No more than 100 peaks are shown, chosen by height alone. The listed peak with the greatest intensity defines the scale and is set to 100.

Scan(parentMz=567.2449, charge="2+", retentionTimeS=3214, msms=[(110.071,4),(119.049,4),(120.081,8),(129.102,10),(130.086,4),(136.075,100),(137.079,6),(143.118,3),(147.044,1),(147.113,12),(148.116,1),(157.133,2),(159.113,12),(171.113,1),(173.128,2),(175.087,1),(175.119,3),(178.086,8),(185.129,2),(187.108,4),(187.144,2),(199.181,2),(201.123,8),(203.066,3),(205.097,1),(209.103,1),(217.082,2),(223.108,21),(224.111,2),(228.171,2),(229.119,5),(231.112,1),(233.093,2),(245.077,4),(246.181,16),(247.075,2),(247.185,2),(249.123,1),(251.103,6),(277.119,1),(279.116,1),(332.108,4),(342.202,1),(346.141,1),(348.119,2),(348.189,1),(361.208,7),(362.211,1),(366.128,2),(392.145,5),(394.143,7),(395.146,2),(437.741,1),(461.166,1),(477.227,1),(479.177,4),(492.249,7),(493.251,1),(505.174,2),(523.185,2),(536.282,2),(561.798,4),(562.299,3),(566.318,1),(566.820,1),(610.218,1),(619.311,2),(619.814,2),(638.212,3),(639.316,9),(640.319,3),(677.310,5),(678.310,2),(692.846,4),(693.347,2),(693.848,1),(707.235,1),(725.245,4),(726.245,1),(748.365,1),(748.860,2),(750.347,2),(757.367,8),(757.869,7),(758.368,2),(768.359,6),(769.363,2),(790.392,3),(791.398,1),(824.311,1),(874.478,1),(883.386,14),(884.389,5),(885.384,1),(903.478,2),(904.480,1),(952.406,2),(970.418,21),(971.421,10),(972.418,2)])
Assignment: YSDEFMDVK, firm
Modified residues: none; Calculated mass: 1132.4747 Da; Error: +0.5 ppm; Matched intensity: 69%; Bonds covered: 8 of 8; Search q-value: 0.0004; Neutral mass: 1132.475 Da; Residues the ladder does not order: none
Peak identities: 120.08 = imm. F, 129.10 = y1-18, 130.09 = y1-17, 136.08 = imm. Y, 137.08 = imm. Y+i, 147.11 = y1, 148.12 = y1+i, 203.07 = int(SD), 217.08 = int(DE-28), 223.11 = a2, 224.11 = a2+i, 228.17 = y2-18, 233.09 = b2-18, 245.08 = int(DE), 246.18 = y2, 247.08 = int(MD), 247.19 = y2+i, 249.12 = int(EF-28), 251.10 = b2, 277.12 = int(EF), 279.12 = int(FM), 332.11 = int(SDE), 346.14 = int(MDV), 348.12 = b3-18, 361.21 = y3, 362.21 = y3+i, 366.13 = b3, 392.15 = int(DEF), 394.14 = int(FMD), 395.15 = int(FMD)+i, 479.18 = int(SDEF), 492.25 = y4, 493.25 = y4+i, 523.19 = int(DEFM), 639.32 = y5, 640.32 = y5+i, 750.35 = y6-18, 768.36 = y6, 769.36 = y6+i, 883.39 = y7, 884.39 = y7+i, 952.41 = y8-18, 970.42 = y8, 971.42 = y8+i, 972.42 = y8+2i

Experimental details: Digestion protease: trypsin. Acquired on Orbitrap Exploris 480 with HCD.